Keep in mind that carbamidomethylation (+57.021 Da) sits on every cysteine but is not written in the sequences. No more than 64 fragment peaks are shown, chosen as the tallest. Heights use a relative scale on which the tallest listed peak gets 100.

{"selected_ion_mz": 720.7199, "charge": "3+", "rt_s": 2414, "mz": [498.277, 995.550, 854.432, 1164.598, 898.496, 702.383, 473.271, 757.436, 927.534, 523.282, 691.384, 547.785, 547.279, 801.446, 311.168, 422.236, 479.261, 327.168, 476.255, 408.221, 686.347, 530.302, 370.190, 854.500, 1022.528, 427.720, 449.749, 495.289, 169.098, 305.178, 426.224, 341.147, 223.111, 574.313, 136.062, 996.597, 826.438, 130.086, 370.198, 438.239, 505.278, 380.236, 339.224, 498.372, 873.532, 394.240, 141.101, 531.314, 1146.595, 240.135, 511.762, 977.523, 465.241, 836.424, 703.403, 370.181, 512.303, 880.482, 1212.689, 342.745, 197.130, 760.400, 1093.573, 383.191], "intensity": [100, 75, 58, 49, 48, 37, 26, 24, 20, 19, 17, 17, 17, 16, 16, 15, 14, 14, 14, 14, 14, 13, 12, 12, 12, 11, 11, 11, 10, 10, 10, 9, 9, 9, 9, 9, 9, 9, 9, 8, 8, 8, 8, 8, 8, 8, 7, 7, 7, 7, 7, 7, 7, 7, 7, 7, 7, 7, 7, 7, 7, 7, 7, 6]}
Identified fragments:
305.178: y3
473.271: y5
574.313: y6
702.383: y8
801.446: y9
898.496: y10
449.749: y10 2+
995.550: y11
498.277: y11 2+
880.482: y21 2+
686.347: b8
854.432: b10
427.720: b10 2+
476.255: b11 2+
1022.528: b12
511.762: b12 2+
1093.573: b13
547.279: b13 2+
1164.598: b14
130.086: y1-NH3
977.523: y11-H2O
383.191: b4-NH3
836.424: b10-H2O
1146.595: b14-H2O
826.438: a10
141.101: internal PA-CO
169.098: internal PA
197.130: internal PV
240.135: internal APA
311.168: internal APAA
327.168: internal GATP
408.221: internal PAPAA
422.236: internal PPVGA
479.261: internal PAPAAA
505.278: internal PAAAPP
523.282: internal PPVGAT
547.785: b13 2+ isotope
Matches: {"KAAEGGATPAPAAAPPVGATPASAK with an M+1 precursor": 0.90}
Modifications: none; Calculated mass: 2158.1382 Da; Intensity explained: 73%; Bond coverage: 13 of 24; Measured neutral mass: 2159.138 Da (M+1 peak); Residues whose order the peaks leave open: K1-E4, G5-T8, P9-A10, G18-A19, P21-A22, S23-K25

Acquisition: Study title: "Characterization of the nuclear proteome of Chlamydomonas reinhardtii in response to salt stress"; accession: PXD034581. The sample originates from Chlamydomonas reinhardtii. The proteins were cleaved with trypsin. Run on maXis.